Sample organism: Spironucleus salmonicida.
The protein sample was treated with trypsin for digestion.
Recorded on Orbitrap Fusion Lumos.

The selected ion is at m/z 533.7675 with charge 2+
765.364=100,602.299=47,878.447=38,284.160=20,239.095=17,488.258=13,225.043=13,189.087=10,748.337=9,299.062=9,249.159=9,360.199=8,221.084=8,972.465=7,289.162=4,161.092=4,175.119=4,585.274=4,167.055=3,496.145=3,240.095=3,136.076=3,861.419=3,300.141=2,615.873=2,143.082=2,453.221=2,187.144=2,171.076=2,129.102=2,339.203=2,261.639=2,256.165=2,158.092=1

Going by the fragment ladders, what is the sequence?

With a charge of 2+, the precursor at m/z 533.7675 amounts to 1065.520 Da as a neutral molecule.

y series, C-terminal residue first, counted from water plus a proton (19.018):
y1 175.119: +156.101 = R
y2 289.162: +114.043 = N
y3 360.199: +71.037 = A
y4 488.258: +128.059 = Q
y5 602.299: +114.041 = N
y6 765.364: +163.065 = Y
y7 878.447: +113.083 = L/I
Step from the final y ion to the whole peptide (MH+): 188.08 = a mass that would fit G + M, or S + T

The steps fix [gap 188.08]LYNQANR, where a mass stands for residues that they leave open. Any L could be I.

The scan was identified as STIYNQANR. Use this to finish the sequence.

The gap of 188.08 is ST, calculated 188.080.
Calculated mass 1065.520 Da; observed 1065.520 Da.

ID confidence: 99%
Assigned peaks: [(136.076, "imm. Y"), (158.092, "y1-17"), (161.092, "a2"), (171.076, "b2-18"), (175.119, "y1"), (189.087, "b2"), (284.160, "b3-18"), (289.162, "y2"), (360.199, "y3"), (488.258, "y4"), (585.274, "y5-17"), (602.299, "y5"), (748.337, "y6-17"), (765.364, "y6"), (861.419, "y7-17"), (878.447, "y7")]